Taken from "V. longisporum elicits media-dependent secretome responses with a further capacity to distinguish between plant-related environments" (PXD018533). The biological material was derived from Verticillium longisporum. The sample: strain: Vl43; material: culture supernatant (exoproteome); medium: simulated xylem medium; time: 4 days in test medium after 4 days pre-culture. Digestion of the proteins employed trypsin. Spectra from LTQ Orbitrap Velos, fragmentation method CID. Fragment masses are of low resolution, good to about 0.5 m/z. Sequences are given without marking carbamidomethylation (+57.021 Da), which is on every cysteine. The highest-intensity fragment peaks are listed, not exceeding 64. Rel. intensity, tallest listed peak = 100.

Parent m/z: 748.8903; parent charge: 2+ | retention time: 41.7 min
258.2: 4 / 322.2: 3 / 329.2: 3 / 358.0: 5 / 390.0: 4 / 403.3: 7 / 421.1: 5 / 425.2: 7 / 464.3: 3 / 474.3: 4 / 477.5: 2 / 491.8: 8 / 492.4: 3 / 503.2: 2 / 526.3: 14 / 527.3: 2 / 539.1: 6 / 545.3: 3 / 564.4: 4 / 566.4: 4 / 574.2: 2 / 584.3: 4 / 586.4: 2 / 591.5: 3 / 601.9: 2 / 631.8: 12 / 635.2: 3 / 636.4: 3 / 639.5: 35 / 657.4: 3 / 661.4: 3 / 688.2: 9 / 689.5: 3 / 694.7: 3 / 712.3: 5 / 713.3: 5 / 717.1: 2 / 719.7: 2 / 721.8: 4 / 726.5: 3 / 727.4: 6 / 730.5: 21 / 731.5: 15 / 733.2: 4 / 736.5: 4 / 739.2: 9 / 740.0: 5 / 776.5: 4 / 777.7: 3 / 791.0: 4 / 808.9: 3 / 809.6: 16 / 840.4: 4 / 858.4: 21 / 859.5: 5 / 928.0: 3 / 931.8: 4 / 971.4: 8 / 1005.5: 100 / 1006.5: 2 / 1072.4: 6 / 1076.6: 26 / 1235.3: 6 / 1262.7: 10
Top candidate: AYGEAPVGILTYSR 0.99
Mods: none
Mass error: -0.7 ppm
Explained intensity: 59%
Backbone bonds with an ion: 7 of 13
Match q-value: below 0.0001
Observed mass: 1495.766 Da
Assigned peaks:
m/z 403.3: b4-18
m/z 421.1: b4
m/z 425.2: y3
m/z 464.3: a5
m/z 526.3: y4
m/z 527.3: y4+i
m/z 631.8: y12^2
m/z 639.5: y5
m/z 688.2: b7
m/z 727.4: b8-18
m/z 809.6: y7
m/z 840.4: b9-18
m/z 858.4: b9
m/z 859.5: b9+i
m/z 971.4: b10
m/z 1005.5: y9
m/z 1006.5: y9+i
m/z 1076.6: y10
m/z 1262.7: y12